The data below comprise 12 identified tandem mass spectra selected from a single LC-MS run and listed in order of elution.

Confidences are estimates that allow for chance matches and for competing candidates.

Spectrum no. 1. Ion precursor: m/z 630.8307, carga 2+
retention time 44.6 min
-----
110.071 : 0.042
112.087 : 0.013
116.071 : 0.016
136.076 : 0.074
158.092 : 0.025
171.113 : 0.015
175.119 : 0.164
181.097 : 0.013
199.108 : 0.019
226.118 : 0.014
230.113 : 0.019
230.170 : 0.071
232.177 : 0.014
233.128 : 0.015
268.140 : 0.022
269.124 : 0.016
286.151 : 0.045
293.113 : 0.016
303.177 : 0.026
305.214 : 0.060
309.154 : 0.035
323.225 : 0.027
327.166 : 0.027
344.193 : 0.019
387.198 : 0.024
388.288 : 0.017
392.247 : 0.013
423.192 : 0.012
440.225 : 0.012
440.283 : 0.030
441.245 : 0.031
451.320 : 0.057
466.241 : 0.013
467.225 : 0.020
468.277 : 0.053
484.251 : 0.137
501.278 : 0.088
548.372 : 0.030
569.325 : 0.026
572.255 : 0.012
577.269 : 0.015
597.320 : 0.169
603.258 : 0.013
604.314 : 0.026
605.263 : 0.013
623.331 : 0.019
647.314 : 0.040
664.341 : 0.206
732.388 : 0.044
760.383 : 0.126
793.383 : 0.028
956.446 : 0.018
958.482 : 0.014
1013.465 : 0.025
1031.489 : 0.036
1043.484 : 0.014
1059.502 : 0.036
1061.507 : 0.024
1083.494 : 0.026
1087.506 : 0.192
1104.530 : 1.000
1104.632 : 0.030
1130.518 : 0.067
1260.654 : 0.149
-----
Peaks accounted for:
664.341 y5
597.320 b2
175.119 y1
1260.654 precursor
484.251 y4-NH3
760.383 b3
501.278 y4
136.076 imm(Y)
305.214 tag ion
468.277 b1
286.151 y2-NH3
732.388 a3
647.314 y5-NH3
309.154 int PTQ-H2O
440.283 a1
793.383 y6
327.166 int PTQ
303.177 y2
569.325 a2
158.092 y1-NH3
387.198 y3-NH3
958.482 b5
112.087 imm(R-NH3)
Ranking:
1) (tmtpro)-YEYPTQR, 0.99

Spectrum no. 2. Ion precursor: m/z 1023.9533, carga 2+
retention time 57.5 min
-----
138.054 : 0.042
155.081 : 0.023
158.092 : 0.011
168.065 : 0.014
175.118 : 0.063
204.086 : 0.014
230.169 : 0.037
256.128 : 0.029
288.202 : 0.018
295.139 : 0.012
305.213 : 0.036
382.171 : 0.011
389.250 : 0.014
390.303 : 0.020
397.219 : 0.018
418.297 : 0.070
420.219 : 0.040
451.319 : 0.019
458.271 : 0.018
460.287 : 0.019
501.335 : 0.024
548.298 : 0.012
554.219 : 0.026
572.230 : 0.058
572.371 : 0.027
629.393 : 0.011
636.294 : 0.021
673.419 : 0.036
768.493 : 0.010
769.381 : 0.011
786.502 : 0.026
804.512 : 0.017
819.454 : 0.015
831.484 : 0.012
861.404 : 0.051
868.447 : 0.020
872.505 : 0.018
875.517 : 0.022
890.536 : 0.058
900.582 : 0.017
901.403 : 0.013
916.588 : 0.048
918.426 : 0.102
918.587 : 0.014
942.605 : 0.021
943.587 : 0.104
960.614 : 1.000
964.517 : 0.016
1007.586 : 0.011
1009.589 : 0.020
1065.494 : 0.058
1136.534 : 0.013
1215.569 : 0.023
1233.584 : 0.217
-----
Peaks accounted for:
1233.584 y13
918.426 y10
175.118 y1
1065.494 y11
861.404 y9
420.219 y4
256.128 int PGT
1215.569 y13-H2O
636.294 y6
901.403 y10-NH3
1136.534 y12
158.092 y1-NH3
Ranking:
1) (ac)-AEPGTGSGDPAFGPGASESGTR, 0.90

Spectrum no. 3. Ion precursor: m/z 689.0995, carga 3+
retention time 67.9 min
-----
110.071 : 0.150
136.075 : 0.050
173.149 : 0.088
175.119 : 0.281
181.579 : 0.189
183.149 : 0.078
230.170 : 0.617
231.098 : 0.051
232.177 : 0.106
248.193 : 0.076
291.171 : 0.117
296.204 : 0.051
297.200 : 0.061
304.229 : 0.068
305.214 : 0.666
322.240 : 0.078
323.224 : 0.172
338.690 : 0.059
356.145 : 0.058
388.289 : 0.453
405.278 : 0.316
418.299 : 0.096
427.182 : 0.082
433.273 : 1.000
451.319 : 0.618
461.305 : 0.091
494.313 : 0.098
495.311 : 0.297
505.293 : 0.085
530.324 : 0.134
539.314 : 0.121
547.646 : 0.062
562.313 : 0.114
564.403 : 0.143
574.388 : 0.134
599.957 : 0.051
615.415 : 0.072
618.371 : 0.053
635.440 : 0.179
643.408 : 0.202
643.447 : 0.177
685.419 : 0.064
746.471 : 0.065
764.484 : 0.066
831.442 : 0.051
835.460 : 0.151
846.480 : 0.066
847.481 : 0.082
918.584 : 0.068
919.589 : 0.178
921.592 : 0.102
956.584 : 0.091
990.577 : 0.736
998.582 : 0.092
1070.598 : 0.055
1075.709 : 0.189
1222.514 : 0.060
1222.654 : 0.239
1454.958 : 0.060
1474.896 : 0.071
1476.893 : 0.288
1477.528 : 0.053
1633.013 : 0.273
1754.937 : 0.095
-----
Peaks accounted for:
433.273 b1
990.577 y6
305.214 tag ion
451.319 y1
405.278 a1
1633.013 y9
643.408 b3
1075.709 b4
635.440 y3
643.447 int PIK(tmtpro)
564.403 y2
530.324 b2
998.582 int PIK(tmtpro)PEE
427.182 int PEEA
615.415 a3
764.484 y4
746.471 y4-H2O
356.145 int PEE
Ranking:
1) (tmtpro)-QPIK(tmtpro)PEEALK(tmtpro), 0.99

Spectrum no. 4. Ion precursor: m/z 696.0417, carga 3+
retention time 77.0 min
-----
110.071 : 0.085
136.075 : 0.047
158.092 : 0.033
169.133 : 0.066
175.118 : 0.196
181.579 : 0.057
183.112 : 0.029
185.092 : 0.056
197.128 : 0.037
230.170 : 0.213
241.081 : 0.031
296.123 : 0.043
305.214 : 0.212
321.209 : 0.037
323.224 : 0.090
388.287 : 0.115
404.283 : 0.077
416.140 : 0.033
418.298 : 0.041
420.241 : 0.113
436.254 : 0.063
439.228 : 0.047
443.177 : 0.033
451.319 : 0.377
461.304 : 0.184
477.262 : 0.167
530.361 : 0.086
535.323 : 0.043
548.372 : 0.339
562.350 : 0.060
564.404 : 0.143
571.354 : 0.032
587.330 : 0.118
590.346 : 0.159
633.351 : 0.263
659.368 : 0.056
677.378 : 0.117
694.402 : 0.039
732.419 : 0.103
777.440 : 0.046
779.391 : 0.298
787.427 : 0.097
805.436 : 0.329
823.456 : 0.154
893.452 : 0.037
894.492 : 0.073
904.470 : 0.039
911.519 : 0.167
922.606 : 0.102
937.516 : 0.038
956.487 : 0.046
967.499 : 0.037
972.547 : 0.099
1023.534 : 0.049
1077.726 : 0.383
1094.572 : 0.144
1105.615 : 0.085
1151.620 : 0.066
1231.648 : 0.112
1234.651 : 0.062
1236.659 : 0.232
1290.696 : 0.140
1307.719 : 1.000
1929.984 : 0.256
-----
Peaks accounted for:
1307.719 y12
779.391 b4
305.214 tag ion
175.118 y1
911.519 y8
823.456 y7-NH3
1094.572 y10-NH3
1290.696 y12-NH3
587.330 y5
894.492 y8-NH3
436.254 b1
1023.534 y9-NH3
535.323 b2
158.092 y1-NH3
Ranking:
1) (tmtpro)-MVEDPVAEAPRPFPAR, 0.90

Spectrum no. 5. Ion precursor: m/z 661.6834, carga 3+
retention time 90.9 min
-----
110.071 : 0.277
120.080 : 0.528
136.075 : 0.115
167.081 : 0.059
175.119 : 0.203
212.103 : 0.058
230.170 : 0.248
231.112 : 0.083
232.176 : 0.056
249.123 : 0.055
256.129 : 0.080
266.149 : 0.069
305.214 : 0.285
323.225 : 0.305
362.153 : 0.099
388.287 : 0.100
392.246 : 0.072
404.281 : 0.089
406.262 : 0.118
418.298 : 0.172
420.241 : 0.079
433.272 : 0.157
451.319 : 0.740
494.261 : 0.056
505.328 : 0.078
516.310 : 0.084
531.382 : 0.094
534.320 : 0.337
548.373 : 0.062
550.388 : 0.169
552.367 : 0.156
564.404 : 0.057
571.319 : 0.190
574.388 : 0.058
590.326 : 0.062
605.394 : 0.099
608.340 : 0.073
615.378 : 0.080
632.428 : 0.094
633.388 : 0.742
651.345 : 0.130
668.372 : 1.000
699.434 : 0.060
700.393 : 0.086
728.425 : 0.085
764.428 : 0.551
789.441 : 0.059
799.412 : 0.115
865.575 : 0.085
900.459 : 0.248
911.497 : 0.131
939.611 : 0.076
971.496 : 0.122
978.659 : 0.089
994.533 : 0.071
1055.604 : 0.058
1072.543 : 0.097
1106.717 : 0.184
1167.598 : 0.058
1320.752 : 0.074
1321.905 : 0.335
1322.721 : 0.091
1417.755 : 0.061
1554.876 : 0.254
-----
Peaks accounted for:
668.372 y6
633.388 b3
764.428 b4
120.080 imm(F)
534.320 b2
305.214 tag ion
900.459 y8
175.119 y1
571.319 y5
433.272 b1
911.497 b5
651.345 y6-NH3
971.496 y9
799.412 y7
605.394 a3
1072.543 y10
516.310 b2-H2O
231.112 int FT-H2O
615.378 b3-H2O
994.533 b6-H2O
266.149 int PPA
1167.598 b8-NH3
494.261 int PPAVE
249.123 int FT
Ranking:
1) (tmtpro)-QTVMFTATMPPAVER, 0.99
Apparently also in the isolation window: (tmtpro)-K(tmtpro)QIQFADDMQEFTK(tmtpro)/4 at m/z 661.12, with y1 451.319, y2 552.367, y3 699.434, b2 865.575, b3 978.659, b4 1106.717, b8 1554.876

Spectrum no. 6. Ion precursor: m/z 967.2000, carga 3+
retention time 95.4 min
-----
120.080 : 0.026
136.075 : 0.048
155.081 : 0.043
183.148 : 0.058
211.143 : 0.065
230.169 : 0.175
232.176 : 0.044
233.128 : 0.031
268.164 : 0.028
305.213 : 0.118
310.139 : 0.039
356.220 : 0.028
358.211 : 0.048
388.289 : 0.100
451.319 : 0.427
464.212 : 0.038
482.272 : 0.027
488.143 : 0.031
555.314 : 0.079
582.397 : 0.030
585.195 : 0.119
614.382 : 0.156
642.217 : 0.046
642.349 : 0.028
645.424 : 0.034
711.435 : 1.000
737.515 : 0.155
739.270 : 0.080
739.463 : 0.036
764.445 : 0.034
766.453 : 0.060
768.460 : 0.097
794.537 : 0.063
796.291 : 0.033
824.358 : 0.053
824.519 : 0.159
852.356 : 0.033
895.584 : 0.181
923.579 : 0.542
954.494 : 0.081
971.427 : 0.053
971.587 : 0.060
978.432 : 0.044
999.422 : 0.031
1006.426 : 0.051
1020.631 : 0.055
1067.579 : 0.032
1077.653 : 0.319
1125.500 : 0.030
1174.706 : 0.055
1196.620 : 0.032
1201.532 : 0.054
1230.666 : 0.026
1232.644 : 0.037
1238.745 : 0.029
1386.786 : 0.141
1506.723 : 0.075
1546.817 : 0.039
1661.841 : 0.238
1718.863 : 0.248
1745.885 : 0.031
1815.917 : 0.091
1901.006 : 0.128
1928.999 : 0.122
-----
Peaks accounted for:
711.435 y3
923.579 b3
451.319 y1
1077.653 b5
1718.863 b11
1661.841 b10
895.584 a3
824.519 y4
614.382 y2
737.515 b1
1386.786 b8
1901.006 a13
1928.999 b13
585.195 int PPDC(cam)D
305.213 tag ion
1815.917 b12
211.143 int PL
794.537 b2
971.587 y5
183.148 int PL-CO
1174.706 b6
1020.631 b4
136.075 imm(Y)
358.211 int PLF
642.217 int PPDC(cam)DG
155.081 int PG
1546.817 b9
310.139 int PPD
464.212 int PGPPD
488.143 int PDC(cam)D
1238.745 y8
356.220 y3++
268.164 int GPL
120.080 imm(F)
Ranking:
1) (tmtpro)-K(tmtpro)GEPGPPDC(cam)DGPLFLPYK(tmtpro), 0.99

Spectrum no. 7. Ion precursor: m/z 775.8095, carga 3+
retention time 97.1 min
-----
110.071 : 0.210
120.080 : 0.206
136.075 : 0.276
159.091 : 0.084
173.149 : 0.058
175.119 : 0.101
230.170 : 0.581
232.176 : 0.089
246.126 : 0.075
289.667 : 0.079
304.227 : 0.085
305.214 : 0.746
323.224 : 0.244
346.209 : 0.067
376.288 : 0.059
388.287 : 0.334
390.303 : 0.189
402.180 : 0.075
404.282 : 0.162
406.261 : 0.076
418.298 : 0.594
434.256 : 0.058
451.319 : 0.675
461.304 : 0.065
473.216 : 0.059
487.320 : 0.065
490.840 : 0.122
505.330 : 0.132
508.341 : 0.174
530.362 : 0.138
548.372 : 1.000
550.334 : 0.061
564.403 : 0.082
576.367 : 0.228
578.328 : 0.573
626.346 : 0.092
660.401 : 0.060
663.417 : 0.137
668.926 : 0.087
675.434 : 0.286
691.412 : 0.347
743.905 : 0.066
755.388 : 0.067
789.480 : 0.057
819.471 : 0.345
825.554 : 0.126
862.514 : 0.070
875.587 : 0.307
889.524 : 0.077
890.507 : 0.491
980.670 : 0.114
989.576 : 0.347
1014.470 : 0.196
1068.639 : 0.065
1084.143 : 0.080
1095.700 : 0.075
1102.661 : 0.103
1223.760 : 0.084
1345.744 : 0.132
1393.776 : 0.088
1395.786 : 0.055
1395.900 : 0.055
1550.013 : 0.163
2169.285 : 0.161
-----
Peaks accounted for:
548.372 y2
305.214 tag ion
451.319 y1
418.298 b1
578.328 b2
890.507 b5
691.412 b3
989.576 b6
819.471 b4
390.303 a1
530.362 y2-H2O
663.417 a3
1345.744 b9
490.840 y3++
980.670 y3
1102.661 b7
668.926 y6++
1223.760 y5
889.524 b10++
1095.700 y4
402.180 int C(cam)IQ
862.514 a5
550.334 a2
473.216 int C(cam)IQA
789.480 int LQDK(tmtpro)
Ranking:
1) (tmtpro)-IC(cam)IQAVLQDK(tmtpro)PK(tmtpro), 0.99

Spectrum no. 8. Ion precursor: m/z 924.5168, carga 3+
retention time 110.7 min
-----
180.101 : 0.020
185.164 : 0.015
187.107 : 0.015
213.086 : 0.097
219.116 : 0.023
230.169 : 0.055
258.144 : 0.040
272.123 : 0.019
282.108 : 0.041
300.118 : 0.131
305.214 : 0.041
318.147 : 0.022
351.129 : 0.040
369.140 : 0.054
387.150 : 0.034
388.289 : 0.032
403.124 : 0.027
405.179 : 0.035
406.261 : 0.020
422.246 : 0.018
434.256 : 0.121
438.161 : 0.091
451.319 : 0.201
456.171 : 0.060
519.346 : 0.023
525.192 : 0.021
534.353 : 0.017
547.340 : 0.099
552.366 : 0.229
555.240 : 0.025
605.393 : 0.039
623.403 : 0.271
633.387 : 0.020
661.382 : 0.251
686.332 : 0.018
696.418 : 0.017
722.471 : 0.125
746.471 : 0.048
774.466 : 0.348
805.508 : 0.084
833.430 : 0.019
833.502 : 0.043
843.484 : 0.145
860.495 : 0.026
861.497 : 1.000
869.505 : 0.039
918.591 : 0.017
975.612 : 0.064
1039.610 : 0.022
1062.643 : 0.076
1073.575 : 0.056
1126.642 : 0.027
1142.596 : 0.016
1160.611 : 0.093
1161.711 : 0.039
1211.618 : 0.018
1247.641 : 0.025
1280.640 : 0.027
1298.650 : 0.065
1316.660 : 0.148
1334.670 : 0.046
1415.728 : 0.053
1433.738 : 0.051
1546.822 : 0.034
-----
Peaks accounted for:
861.497 b5
774.466 b4
623.403 y3
661.382 b3
552.366 y2
451.319 y1
1316.660 b10-H2O
843.484 b5-H2O
300.118 int SPD
722.471 y4
434.256 b1
547.340 b2
213.086 int PD
1160.611 b8
805.508 y5-CH4SO
1062.643 y8-CH4SO
975.612 y7-CH4SO
1073.575 b7
1415.728 b11-H2O
1433.738 b11
746.471 a4
1334.670 b10
833.502 a5
305.214 tag ion
282.108 int SPD-H2O
258.144 int SGL
605.393 y3-H2O
1161.711 y9-CH4SO
869.505 y5
405.179 int SGLM(ox)
387.150 int SPDS
1546.822 b12
1126.642 y8
1247.641 b9
519.346 a2
318.147 int GLM(ox)
1039.610 y7
406.261 a1
633.387 a3
918.591 y6-CH4SO
534.353 y2-H2O
1142.596 b8-H2O
187.107 int SV
Ranking:
1) (tmtpro)-EINLSPDSSSVIVSGLM(ox)VATK(tmtpro), 0.99

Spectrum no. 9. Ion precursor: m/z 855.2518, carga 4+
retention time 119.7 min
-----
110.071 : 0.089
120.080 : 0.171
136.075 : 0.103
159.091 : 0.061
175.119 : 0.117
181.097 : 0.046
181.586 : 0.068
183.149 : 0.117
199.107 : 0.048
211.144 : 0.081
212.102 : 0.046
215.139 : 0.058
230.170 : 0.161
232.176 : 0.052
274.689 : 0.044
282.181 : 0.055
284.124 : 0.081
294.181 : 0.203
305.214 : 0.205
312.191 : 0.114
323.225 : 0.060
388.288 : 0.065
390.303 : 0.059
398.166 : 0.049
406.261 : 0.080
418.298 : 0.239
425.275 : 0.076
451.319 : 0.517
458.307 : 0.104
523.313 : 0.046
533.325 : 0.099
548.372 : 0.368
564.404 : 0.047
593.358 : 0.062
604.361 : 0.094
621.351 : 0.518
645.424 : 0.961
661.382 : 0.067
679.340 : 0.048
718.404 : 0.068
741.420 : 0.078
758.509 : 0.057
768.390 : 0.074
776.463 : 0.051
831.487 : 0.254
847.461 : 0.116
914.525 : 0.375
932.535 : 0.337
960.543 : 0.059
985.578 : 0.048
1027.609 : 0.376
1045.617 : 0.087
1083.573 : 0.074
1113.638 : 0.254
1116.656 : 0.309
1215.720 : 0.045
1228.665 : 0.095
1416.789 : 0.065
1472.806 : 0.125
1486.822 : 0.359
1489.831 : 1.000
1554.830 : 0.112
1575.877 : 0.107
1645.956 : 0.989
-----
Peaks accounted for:
645.424 y3
621.351 b3
451.319 y1
1027.609 b7-H2O
914.525 b6-H2O
548.372 y2
932.535 b6
1116.656 b8
831.487 b5
305.214 tag ion
294.181 int PIT-H2O
183.149 int PI-CO
312.191 int PIT
1045.617 b7
211.144 int PI
284.124 int PAD
406.261 b1
425.275 int PITL
718.404 b4
593.358 a3
215.139 int IT
758.509 y4
282.181 int PIA
199.107 int PT
212.102 int GGP
181.097 int PT-H2O
1215.720 b9
274.689 y2++
Ranking:
1) (tmtpro)-TSQPITLAVENVGGPADPIAPTIIIPPK(tmtpro), 0.90

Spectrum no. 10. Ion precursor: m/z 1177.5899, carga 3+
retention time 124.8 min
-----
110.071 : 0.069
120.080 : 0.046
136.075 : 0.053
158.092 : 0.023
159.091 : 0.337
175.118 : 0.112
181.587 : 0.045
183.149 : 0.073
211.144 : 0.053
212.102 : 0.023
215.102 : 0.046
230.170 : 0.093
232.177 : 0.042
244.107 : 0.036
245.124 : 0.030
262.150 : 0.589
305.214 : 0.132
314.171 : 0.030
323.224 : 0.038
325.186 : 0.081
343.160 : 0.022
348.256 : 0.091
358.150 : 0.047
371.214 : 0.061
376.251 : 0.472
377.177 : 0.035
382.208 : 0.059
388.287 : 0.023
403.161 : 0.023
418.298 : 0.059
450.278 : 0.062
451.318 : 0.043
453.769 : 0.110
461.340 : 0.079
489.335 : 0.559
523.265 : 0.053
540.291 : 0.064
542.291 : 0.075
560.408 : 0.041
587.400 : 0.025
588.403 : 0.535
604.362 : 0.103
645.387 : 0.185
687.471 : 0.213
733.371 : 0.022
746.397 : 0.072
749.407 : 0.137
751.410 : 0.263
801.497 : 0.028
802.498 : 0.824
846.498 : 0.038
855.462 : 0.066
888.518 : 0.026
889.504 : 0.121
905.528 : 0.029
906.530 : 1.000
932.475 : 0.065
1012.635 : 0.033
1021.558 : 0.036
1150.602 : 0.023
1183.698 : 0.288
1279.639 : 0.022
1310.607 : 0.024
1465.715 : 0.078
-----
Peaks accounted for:
906.530 y5
802.498 b5
262.150 y2
489.335 b2
588.403 b3
376.251 b1
159.091 imm(W)
1183.698 b9
687.471 b4
645.387 int DPK(tmtpro)
305.214 tag ion
889.504 y5-NH3
175.118 y1
453.769 y5++
348.256 a1
325.186 int PLN
461.340 a2
1465.715 y9
183.149 int PL-CO
382.208 int PLNG
136.075 imm(Y)
211.144 int PL
358.150 int NGW
215.102 int VD
560.408 a3
244.107 int GW
1021.558 y6
377.177 y3
1012.635 b7
245.124 y2-NH3
314.171 int VVD
888.518 y5-H2O
403.161 int WTD
158.092 y1-NH3
1150.602 y7
1279.639 y8
733.371 y9++
Ranking:
1) (tmtpro)-AIVVDPLNGWMYWTDWEEDPK(tmtpro)DSR, 0.99

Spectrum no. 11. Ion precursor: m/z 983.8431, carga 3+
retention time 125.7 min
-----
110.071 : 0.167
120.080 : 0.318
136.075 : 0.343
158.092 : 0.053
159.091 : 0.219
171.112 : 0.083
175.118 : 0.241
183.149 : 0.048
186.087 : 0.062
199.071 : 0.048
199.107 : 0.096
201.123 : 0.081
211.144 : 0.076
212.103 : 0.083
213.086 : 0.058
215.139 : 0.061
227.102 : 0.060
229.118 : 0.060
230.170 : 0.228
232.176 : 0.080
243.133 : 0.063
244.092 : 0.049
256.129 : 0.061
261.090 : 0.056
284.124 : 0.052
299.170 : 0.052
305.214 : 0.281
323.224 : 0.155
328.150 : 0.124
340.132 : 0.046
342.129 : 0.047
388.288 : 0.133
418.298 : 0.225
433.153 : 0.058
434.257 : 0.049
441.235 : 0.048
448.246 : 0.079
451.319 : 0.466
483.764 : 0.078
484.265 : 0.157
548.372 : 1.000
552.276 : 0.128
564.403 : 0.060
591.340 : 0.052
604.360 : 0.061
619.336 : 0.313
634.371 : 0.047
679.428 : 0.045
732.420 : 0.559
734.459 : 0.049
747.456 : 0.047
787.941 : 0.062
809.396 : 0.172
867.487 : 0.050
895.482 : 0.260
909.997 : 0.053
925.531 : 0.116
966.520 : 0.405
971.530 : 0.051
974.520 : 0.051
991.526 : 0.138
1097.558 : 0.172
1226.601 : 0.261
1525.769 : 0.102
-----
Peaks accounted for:
548.372 y2
732.420 b4
451.319 y1
966.520 b6
136.075 imm(Y)
120.080 imm(F)
619.336 b3
305.214 tag ion
1226.601 b8
895.482 b5
159.091 imm(W)
1097.558 b7
171.112 int IG
201.123 int DI-CO
243.133 int EL
186.087 int GQ
215.139 int EL-CO
229.118 int DI
433.153 int WMD
261.090 int ME
158.092 int GQ-CO
299.170 int GQL
591.340 a3
867.487 a5
434.257 b1
Ranking:
1) (tmtpro)-EGQLYAMELQGFWMDIGQPK(tmtpro), 0.90

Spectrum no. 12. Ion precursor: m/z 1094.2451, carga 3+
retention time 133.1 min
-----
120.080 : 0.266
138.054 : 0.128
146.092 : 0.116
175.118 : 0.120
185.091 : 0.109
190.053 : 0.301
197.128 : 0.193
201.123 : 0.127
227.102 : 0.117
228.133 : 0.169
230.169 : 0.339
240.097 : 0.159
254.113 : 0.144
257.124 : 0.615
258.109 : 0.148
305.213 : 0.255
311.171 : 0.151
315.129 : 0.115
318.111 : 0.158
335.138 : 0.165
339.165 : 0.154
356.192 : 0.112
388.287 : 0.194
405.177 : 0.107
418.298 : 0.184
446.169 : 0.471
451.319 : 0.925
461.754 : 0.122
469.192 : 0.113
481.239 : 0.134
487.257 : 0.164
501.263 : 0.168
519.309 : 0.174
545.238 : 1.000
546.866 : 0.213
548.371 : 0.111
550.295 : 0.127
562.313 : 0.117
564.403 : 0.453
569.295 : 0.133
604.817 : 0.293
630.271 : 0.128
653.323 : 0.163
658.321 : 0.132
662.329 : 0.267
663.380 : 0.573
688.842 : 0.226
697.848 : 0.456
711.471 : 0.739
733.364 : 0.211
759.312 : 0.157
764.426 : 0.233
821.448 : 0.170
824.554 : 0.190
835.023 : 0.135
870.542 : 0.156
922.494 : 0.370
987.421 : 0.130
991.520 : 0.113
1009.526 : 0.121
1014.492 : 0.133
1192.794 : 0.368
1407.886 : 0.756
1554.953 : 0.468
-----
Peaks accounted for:
545.238 b4
451.319 y1
711.471 y3
446.169 b3
564.403 y2
190.053 b1
120.080 imm(F)
305.213 tag ion
824.554 y4
240.097 int GAE-H2O
318.111 b2
258.109 int GAE
254.113 b2-CH4SO
481.239 b4-CH4SO
1014.492 b8
658.321 b5
356.192 int QQV
Ranking:
1) (ac)-M(ox)QQVLENLTELPSSTGAEEIDLIFLK(tmtpro), 0.90

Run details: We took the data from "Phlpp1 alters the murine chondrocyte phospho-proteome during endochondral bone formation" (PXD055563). Species: Mus musculus. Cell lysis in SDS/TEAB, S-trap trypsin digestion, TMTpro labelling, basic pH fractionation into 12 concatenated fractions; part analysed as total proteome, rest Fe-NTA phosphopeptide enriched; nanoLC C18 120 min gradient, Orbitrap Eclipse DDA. Conditions of this sample: material: chondrocytes; extract: total protein (unenriched); fraction: 09. The protein sample was treated with trypsin for digestion.